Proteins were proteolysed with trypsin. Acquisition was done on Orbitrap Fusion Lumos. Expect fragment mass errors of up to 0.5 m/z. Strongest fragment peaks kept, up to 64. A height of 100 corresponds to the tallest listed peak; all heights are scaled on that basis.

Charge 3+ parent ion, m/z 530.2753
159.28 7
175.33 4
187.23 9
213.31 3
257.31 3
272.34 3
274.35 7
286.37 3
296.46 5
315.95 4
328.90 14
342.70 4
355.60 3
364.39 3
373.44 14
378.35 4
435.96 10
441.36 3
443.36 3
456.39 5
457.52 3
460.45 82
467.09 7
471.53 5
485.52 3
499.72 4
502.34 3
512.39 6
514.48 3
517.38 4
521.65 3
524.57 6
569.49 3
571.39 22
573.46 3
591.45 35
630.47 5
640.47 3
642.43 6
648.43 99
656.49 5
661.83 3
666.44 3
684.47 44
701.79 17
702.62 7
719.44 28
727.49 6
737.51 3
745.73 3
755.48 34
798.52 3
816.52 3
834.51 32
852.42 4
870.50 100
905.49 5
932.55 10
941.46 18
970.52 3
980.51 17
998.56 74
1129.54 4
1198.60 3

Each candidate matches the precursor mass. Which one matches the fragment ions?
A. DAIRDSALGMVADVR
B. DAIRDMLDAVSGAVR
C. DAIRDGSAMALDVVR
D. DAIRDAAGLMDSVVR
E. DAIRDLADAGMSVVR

Candidate E. Match counts for b and y ions: 10 for A, 9 for B, 9 for C, 12 for D and 27 for E.

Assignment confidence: 99%
Identified fragments: 175.33 (y1 +R), 274.35 (y2 +V), 373.44 (y3 +V), 460.45 (y4 +S), 591.45 (y5 +M), 648.43 (y6 +G), 719.44 (y7 +A), 834.51 (y8 +D), 905.49 (y9 +A), 701.79 (y13 2+), 456.39 (b4), 571.39 (b5 +D), 286.37 (b5 2+), 684.47 (b6 +L), 755.48 (b7 +A), 378.35 (b7 2+), 870.50 (b8 +D), 435.96 (b8 2+), 941.46 (b9 +A), 471.53 (b9 2+), 998.56 (b10 +G), 1129.54 (b11 +M), 443.36 (y4-NH3), 573.46 (y5-H2O), 630.47 (y6-H2O), 816.52 (y8-H2O), 666.44 (b6-H2O), 980.51 (b10-H2O), 1198.60 (b12-H2O), 272.34 (a3), 656.49 (a6), 187.23 (b2 or y3 2+)